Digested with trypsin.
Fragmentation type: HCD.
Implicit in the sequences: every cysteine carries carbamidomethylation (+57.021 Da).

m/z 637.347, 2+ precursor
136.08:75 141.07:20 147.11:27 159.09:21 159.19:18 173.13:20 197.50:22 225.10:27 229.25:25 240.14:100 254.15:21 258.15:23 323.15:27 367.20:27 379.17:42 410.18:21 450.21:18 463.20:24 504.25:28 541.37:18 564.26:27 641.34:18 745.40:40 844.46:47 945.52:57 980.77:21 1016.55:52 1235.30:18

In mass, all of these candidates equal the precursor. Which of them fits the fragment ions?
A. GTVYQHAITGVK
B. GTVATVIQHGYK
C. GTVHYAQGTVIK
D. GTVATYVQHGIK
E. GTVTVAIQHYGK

Option B. b and y ions matched: 3 for A, 8 for B, 3 for C, 5 for D and 6 for E.

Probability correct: 99%
Annotated peaks:
* 136.08 = Imm-Y
* 141.07 = b2-18
* 147.11 = y1
* 240.14 = b3-18
* 258.15 = b3
* 323.15 = internal-QHG
* 367.20 = y3
* 504.25 = y4
* 745.40 = y6
* 844.46 = y7
* 945.52 = y8
* 1016.55 = y9